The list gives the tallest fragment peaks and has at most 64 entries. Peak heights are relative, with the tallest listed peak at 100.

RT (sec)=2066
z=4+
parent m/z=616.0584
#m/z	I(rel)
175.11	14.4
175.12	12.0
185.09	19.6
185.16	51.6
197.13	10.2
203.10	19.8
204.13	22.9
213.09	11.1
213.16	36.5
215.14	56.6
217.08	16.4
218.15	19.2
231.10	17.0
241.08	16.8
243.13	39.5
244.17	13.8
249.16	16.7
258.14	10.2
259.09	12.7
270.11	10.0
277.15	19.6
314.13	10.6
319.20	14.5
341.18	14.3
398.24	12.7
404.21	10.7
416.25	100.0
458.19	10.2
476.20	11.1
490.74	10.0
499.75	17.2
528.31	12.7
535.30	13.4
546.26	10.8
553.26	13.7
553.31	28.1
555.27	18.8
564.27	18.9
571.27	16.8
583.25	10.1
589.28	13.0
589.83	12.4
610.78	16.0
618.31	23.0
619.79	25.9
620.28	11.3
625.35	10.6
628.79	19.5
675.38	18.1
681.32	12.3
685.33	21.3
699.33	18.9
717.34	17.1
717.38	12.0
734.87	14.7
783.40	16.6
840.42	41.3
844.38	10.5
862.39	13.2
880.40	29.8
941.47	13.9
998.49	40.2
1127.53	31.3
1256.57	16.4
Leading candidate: TTESGLQYLVLEEGTGTEHPTAK
Chance of being right: 0.99
Not ruled out: -
Mods: none | Chemical formula: C106H169N27O40 | Precursor mass error: +1.0 ppm | Bonds covered: 17 of 22 | Source protein: Peptidyl-prolyl cis-trans isomerase (fkpA, B6ERX2) | Location: 50-72
Explained peaks:
a2 175.11
b2-H2O 185.09
internal LV-CO 185.16
b2 203.10
internal TE-H2O 213.09
internal LV 213.16
internal LE-CO 215.14
internal ES 217.08
y2 218.15
internal TE 231.10
internal EE-H2O 241.08
internal LE 243.13
internal SGL 258.14
internal EE 259.09
y5++ 277.15
b3-H2O 314.13
y3 319.20
y4-H2O 398.24
y4 416.25
b5-H2O 458.19
b5 476.20
y10-H2O++ 490.74
y10++ 499.75
y5-H2O 535.30
y5 553.31
y11-H2O++ 555.27
y11++ 564.27
b6-H2O 571.27
b6 589.28
y12-H2O++ 619.79
y12-NH3++ 620.28
y12++ 628.79
y13++ 685.33
b7-H2O 699.33
b7 717.34
y14++ 734.87
y7 783.40
y8 840.42
b8-H2O 862.39
b8 880.40
y9 941.47
y10 998.49
y11 1127.53
y12 1256.57

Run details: The sample was prepared from Aliivibrio salmonicida LFI1238. Cultures in minimal medium with 1% beta-chitin harvested at mid-exponential phase; supernatant, pellet and chitin-bound fractions; BugBuster lysis, TCA precipitation, short SDS-gel cleanup, in-gel trypsin digestion, C18 ZipTip; label-free LC-MS/MS on Q Exactive. Sample details: strain: LFI1238; medium: minimal medium with 1% beta-chitin as sole carbon source; time: mid-exponential phase. The digesting enzyme was trypsin. Acquisition: HCD on Q Exactive.